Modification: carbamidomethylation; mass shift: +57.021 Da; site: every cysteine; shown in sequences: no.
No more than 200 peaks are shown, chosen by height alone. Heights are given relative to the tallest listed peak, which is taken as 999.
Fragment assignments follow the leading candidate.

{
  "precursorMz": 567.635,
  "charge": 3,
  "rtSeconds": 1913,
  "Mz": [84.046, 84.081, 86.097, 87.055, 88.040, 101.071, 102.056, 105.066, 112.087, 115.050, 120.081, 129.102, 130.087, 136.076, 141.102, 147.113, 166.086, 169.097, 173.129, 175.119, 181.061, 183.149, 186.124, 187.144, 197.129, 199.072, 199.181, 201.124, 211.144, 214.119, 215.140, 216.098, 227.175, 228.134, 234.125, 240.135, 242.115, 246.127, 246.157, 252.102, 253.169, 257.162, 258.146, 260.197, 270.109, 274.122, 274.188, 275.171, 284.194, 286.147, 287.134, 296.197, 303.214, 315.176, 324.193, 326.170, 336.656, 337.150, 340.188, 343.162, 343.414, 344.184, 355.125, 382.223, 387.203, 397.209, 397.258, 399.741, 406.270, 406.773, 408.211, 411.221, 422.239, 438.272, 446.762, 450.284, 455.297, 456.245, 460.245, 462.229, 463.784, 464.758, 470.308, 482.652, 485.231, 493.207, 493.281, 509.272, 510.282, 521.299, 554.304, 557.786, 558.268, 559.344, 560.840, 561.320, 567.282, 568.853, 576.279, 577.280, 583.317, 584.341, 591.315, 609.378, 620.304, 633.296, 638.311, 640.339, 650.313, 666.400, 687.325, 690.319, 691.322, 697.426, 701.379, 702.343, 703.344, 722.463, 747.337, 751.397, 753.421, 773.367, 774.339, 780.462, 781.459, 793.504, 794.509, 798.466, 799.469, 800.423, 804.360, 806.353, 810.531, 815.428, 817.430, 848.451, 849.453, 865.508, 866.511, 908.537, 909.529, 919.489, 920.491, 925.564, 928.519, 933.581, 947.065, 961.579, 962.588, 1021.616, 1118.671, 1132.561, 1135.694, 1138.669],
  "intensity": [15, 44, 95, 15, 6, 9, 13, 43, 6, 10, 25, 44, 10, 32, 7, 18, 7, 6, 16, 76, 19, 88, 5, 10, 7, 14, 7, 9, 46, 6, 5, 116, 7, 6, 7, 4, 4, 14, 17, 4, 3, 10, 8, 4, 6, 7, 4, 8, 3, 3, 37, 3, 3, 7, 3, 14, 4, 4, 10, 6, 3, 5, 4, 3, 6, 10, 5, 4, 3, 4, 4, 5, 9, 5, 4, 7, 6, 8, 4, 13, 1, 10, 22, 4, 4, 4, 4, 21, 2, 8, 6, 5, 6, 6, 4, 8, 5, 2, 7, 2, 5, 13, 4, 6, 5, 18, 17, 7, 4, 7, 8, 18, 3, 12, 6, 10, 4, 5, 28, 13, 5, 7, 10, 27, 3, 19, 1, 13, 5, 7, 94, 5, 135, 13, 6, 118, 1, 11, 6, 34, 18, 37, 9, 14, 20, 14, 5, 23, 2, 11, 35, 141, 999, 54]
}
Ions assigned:
84.05: imm. E-H2O
84.08: imm. K-NH3
86.10: imm. L/I
87.06: imm. N
102.06: imm. E
112.09: imm. R-NH3
175.12: y1
246.16: y2
336.66: y7-H2O^2
337.15: y7-NH3^2
399.74: b7^2
438.27: b4-NH3
455.30: b4
462.23: y4
558.27: y5-H2O
576.28: y5
577.28: y5 13C
584.34: b5
633.30: y6
690.32: y7
691.32: y7 13C
697.43: b6
747.34: y8
780.46: b7-H2O
781.46: b7-H2O 13C
798.47: b7
799.47: b7 13C
804.36: y9
Peptide: KINVELTVGGGGNSEAR
Confidence in the match: probable, 90%
Theoretical neutral mass: 1699.8853 Da | Bonds covered: 12 of 16 | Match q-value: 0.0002 | Taxon: Candida albicans
Further peaks fit a co-eluting peptide: SQAPLESFQK (2+), giving y1 147.11, b2 216.10, y2 275.17, b3 287.13, y3 422.24, y4 509.27, y5 638.31, y6 751.40, y7 848.45, y8 919.49

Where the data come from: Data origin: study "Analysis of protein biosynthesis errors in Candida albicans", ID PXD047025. Sample: Candida albicans. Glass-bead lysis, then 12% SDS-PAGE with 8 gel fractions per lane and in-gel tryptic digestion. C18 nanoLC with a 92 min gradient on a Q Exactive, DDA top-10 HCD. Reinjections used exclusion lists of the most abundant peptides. Conditions of this sample: strain: T0; genotype: wild type; material: cells; medium: YPD; time: exponential phase (OD 1.0-1.5). For digestion, trypsin was used. For these measurements the instrument was Q Exactive.